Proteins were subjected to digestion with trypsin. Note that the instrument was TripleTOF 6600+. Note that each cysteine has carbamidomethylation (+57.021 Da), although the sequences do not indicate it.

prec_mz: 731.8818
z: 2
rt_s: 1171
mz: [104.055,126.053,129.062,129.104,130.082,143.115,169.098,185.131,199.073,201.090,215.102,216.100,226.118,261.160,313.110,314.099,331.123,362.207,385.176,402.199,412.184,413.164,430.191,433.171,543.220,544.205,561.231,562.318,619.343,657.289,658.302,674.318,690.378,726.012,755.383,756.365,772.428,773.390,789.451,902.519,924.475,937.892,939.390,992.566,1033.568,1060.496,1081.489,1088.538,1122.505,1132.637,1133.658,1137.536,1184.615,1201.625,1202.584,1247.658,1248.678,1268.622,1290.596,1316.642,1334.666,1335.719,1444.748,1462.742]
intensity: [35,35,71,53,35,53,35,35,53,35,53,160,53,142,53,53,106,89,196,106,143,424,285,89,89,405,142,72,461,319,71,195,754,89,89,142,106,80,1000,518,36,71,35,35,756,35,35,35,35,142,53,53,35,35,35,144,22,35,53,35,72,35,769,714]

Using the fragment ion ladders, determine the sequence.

With a charge of 2+, the precursor at m/z 731.8818 amounts to 1461.749 Da as a neutral molecule.

y series read C-terminus first; origin at water plus a proton (19.018):
y2 261.160: +242.142 = a gap that may be E + L/I, or K + N (this step gives no order)
y3 362.207: +101.047 = T
y5 562.318: +200.111 = a gap that may be L/I + S, or T + V (this step gives no order)
y6 619.343: +57.025 = G
y7 690.378: +71.035 = A
y8 789.451: +99.073 = V
y9 902.519: +113.068 = L/I
y10 1033.568: +131.049 = M
y11 1132.637: +99.069 = V
y12 1247.658: +115.021 = D
Last y ion to MH+: 215.10 = a gap that may be N + T, or Q + S (this step gives no order)

Starting from a proton (1.007), the b series reads from the N-terminus:
b2 216.100: +215.093 = a gap that may be N + T, or Q + S (this step gives no order)
b3 331.123: +115.023 = D
b4 430.191: +99.068 = V
b5 561.231: +131.040 = M
b6 674.318: +113.087 = L/I
b7 773.390: +99.072 = V
b? 1316.642: +543.252 = a gap (residues unknown)
Remainder from the last b ion to MH+ minus water: 128.10 = K

Joining the ladders at b 1316.642 and y 261.160: 114.04 = N

So far the sequence reads [215.093 Da]DVMLVAG[200.111 Da]TNK, with masses in place of the unread parts. Mass does not tell L from I, so L stands for either.

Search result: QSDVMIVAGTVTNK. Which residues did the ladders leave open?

- QS: calculated 215.091, observed 215.093
- TV: calculated 200.116, observed 200.111
The peptide's calculated mass is 1461.750 Da.

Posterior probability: 0.99
Ions assigned: 104.055 -> Imm-M | 129.104 -> y1-H2O | 199.073 -> b2-NH3 | 215.102 -> int. DV | 216.100 -> b2 | 261.160 -> y2 | 313.110 -> b3-H2O | 314.099 -> b3-NH3 | 331.123 -> b3 | 362.207 -> y3 | 402.199 -> a4 | 412.184 -> b4-H2O | 413.164 -> b4-NH3 | 430.191 -> b4 | 433.171 -> int. SDVM | 543.220 -> b5-H2O | 544.205 -> b5-NH3 | 561.231 -> b5 | 562.318 -> y5 | 619.343 -> y6 | 657.289 -> b6-NH3 | 674.318 -> b6 | 690.378 -> y7 | 755.383 -> b7-H2O | 756.365 -> b7-NH3 | 772.428 -> y8-NH3 | 773.390 -> b7 | 789.451 -> y8 | 902.519 -> y9 | 1033.568 -> y10 | 1132.637 -> y11 | 1184.615 -> b12-H2O | 1247.658 -> y12 | 1316.642 -> b13